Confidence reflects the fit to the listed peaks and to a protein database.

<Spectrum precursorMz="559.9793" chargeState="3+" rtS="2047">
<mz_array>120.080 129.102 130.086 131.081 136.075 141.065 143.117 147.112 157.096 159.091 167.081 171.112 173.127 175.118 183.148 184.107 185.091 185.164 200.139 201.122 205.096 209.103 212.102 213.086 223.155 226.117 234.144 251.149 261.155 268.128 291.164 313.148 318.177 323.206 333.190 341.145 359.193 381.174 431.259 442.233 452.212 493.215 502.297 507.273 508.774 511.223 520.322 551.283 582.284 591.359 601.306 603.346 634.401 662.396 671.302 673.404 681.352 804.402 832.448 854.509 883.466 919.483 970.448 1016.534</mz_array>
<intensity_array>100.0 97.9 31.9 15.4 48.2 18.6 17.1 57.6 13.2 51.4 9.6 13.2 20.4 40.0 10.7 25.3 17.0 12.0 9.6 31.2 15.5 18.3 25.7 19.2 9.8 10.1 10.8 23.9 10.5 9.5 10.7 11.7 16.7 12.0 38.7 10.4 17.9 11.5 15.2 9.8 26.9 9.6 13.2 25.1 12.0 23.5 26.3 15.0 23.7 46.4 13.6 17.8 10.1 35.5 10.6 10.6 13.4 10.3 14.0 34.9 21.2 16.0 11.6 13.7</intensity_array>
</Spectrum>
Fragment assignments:
147.112 → y1 +K
261.155 → y2 +N
131.081 → y2++
318.177 → y3 +G
431.259 → y4 +L
502.297 → y5 +A
603.346 → y6 +T
832.448 → y8 +TQ
919.483 → y9 +S
1016.534 → y10 +P
508.774 → y10++
251.149 → b2 +HL
520.322 → b5 +LGV
591.359 → b6 +A
662.396 → b7 +A
129.102 → y1-H2O
130.086 → y1-NH3
223.155 → a2
634.401 → a7
Candidate peptides: {"HLLGVAAPSTQTALGNK": 0.99}
Molecular formula: C73H124N22O23
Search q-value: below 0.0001
Source protein: Uncharacterized protein (PHATRDRAFT_48198, B7G6B4)
Location: 147-163
Neutral mass: 1676.916 Da
Residues the ladder does not order: H1-L2, L3-V5, T10-Q11

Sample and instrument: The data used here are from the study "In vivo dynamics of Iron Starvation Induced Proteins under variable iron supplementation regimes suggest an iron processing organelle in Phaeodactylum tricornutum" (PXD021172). The material is from Phaeodactylum tricornutum. Experimental condition: material: cells. Cleavage enzyme: trypsin. Instrument used: Q Exactive Plus.